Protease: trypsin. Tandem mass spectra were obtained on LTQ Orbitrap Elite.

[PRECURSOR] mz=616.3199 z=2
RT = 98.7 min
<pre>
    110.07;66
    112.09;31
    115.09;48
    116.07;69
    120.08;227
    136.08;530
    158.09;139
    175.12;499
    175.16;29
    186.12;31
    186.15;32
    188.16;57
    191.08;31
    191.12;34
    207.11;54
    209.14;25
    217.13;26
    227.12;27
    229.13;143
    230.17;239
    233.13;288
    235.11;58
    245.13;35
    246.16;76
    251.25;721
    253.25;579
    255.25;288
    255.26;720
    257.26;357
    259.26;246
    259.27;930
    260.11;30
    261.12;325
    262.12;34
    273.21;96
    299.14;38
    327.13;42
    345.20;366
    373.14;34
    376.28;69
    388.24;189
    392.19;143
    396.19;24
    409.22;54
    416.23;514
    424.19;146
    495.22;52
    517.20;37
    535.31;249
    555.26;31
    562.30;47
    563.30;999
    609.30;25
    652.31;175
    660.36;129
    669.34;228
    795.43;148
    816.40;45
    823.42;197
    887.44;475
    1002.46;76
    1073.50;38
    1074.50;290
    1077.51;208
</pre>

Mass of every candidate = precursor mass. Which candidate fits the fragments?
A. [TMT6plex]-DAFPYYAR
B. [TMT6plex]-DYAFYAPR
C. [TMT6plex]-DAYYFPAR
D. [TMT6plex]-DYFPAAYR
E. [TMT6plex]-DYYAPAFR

A
Looking at matched b and y ions, we get 11 for A, 3 for B, 6 for C, 5 for D and 3 for E.

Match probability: 99%
Identified fragments: 112.09 [imm(R-NH3)], 120.08 [imm(F)], 136.08 [imm(Y)], 158.09 [y1-NH3], 175.12 [y1], 207.11 [int. YA-CO], 217.13 [int. FP-CO], 229.13 [y2-NH3], 230.17 [whole tag], 233.13 [int. PY-CO], 235.11 [int. YA], 245.13 [int. FP], 246.16 [y2], 261.12 [int. PY], 299.14 [int. YY-CO], 327.13 [int. YY], 345.20 [b1], 388.24 [a2], 392.19 [y3-NH3], 409.22 [y3], 416.23 [b2], 424.19 [int. PYY], 495.22 [int. PYYA], 535.31 [a3], 555.26 [y4-NH3], 563.30 [b3], 652.31 [y5-NH3], 660.36 [b4], 669.34 [y5], 795.43 [a5], 816.40 [y6], 823.42 [b5], 887.44 [y7]